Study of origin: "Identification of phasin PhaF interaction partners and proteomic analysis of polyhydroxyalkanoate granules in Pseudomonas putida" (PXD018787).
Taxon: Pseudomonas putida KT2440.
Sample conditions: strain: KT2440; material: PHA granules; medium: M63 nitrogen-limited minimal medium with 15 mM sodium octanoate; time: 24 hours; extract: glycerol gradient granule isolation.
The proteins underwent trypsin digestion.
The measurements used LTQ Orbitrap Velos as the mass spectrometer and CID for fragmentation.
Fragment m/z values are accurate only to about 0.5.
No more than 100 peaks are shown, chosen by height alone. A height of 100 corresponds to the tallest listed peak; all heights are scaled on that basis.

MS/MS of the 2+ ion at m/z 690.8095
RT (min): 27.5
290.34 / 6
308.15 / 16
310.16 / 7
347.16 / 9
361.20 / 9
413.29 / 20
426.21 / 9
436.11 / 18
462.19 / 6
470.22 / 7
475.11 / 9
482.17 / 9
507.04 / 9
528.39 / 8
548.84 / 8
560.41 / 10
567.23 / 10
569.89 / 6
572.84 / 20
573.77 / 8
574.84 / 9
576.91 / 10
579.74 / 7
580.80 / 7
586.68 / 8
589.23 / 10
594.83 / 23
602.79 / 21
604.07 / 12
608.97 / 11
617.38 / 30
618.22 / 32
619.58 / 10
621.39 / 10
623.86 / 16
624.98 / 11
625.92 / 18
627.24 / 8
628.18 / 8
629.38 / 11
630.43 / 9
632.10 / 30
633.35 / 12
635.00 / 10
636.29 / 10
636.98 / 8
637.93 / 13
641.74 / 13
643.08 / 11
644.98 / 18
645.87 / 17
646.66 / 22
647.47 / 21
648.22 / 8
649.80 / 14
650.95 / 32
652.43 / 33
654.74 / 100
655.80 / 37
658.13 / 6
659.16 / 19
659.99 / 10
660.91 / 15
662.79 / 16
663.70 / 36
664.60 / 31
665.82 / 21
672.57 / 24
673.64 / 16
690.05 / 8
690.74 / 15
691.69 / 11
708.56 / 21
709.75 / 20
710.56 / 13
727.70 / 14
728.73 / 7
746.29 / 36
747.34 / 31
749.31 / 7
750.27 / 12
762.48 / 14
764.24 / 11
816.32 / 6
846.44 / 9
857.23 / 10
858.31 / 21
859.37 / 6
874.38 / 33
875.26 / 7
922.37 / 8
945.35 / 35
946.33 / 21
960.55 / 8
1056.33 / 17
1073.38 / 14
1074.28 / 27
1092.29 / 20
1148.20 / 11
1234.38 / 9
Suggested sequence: FC[+57.0215]QAQEGNEAVK, secure, 99%
Modified residues: carbamidomethylation on C2
Formula: C57H89N17O21S
Theoretical neutral mass: 1379.6140 Da
Precursor mass error: -6.9 ppm
Share of listed intensity explained: 18%
Bond coverage: 7 of 11
Protein: 3-methylmercaptopropionyl-CoA dehydrogenase (PP_0368, Q88QW6)
Location: 474-485
Residues whose order the peaks leave open: F1-C2, N8-V11
Annotated peaks:
y7: 746.29
y9: 945.35
y8: 874.38
b5-NH3: 618.22
y6: 617.38
y9 isotope: 946.33
b3: 436.11
b2: 308.15
y10: 1073.38
b6: 764.24
y5: 560.41
b11: 1234.38
b4: 507.04
y10-H2O++: 528.39
y8 isotope: 875.26